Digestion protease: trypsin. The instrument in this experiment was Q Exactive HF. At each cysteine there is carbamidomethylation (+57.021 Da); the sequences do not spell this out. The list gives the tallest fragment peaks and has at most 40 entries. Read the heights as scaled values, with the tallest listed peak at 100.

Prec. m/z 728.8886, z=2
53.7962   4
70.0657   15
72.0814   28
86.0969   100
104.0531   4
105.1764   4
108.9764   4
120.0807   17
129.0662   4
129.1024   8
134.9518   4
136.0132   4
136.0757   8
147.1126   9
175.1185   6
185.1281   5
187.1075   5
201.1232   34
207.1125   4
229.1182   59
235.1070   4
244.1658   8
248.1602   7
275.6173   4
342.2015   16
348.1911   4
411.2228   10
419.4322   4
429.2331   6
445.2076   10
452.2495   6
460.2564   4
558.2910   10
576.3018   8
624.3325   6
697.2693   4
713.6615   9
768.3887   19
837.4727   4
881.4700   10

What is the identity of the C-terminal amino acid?
K, that is, lysine.

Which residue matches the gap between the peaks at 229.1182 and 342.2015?
Delta = 113.0833; match: leucine or isoleucine (L/I) (residue mass 113.0841).

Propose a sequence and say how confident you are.
DLISFLGSATGFTK
P(correct): 0.99
Alternative assignments: none in contention

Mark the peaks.
| m/z | ion |
|---|---|
| 86.0969 | Imm-L/I |
| 120.0807 | Imm-F |
| 129.1024 | y1-H2O |
| 147.1126 | y1 |
| 201.1232 | a2 |
| 207.1125 | int(SF-CO) |
| 229.1182 | b2 |
| 235.1070 | int(SF) |
| 248.1602 | y2 |
| 342.2015 | b3 |
| 348.1911 | int(ISF) |
| 411.2228 | b4-H2O |
| 429.2331 | b4 |
| 452.2495 | y4 |
| 558.2910 | y11 2+ |
| 576.3018 | b5 |
| 624.3325 | y6 |
| 768.3887 | y8 |
| 881.4700 | y9 |

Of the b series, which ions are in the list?
b2, b3, b4 and b5.

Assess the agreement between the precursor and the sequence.
The calculated value is m/z 728.8877, and the resulting error is +1.2 ppm.

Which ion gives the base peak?
The ion at m/z 86.0969 is Imm-L/I, corresponding to the immonium ion of leucine or isoleucine.